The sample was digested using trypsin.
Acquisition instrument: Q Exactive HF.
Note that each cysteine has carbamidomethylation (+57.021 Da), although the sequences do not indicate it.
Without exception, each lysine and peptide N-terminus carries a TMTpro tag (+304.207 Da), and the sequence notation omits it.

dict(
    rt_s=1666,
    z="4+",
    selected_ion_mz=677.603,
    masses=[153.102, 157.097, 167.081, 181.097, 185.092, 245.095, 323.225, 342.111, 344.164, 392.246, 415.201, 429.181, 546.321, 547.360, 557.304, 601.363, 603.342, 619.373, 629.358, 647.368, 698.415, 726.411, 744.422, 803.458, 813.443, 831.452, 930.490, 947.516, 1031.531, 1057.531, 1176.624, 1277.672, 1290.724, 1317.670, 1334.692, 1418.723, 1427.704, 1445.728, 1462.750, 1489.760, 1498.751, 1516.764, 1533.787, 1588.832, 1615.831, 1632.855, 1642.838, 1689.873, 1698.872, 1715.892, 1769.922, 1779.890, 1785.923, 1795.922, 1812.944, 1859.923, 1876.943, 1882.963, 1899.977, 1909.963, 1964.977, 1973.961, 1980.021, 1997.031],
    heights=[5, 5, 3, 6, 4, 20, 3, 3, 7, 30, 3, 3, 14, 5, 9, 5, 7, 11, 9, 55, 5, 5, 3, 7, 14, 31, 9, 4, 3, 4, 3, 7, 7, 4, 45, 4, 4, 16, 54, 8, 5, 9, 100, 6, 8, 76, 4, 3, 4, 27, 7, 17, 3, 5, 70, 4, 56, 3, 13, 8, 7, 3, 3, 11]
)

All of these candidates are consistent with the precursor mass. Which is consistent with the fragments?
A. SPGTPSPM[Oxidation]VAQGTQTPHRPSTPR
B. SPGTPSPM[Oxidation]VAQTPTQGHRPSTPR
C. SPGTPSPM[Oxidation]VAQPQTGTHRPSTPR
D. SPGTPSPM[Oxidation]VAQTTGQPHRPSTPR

A, namely SPGTPSPM[Oxidation]VAQGTQTPHRPSTPR. For the b and y ions, the match counts are 15 for A, 12 for B, 12 for C and 13 for D.

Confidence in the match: 99%
Peak assignments: {"557.304": "y(5)", "947.516": "y(8)", "1176.624": "y(10)", "1277.672": "y(11)", "1334.692": "y(12)", "1462.750": "y(13)", "1533.787": "y(14)", "1632.855": "y(15)", "1779.890": "y(16)", "1876.943": "y(17)", "392.246": "b(1)", "546.321": "b(3)", "647.368": "b(4)", "744.422": "b(5)", "831.452": "b(6)", "930.490": "y(8)-NH3", "1031.531": "y(9)-NH3", "1317.670": "y(12)-NH3", "1445.728": "y(13)-NH3", "1516.764": "y(14)-NH3", "1615.831": "y(15)-NH3", "1715.892": "y(16)-CH4SO", "1812.944": "y(17)-CH4SO", "1859.923": "y(17)-NH3", "1899.977": "y(18)-CH4SO", "1997.031": "y(19)-CH4SO", "629.358": "b(4)-H2O", "726.411": "b(5)-H2O", "813.443": "b(6)-H2O", "1057.531": "b(8)-H2O", "619.373": "a(4)", "803.458": "a(6)", "157.097": "int. PS-CO", "167.081": "int. PS-H2O", "185.092": "int. PS", "245.095": "int. PM[Oxidation]", "344.164": "int. PM[Oxidation]V", "415.201": "int. PM[Oxidation]VA", "429.181": "int. PSPM[Oxidation]"}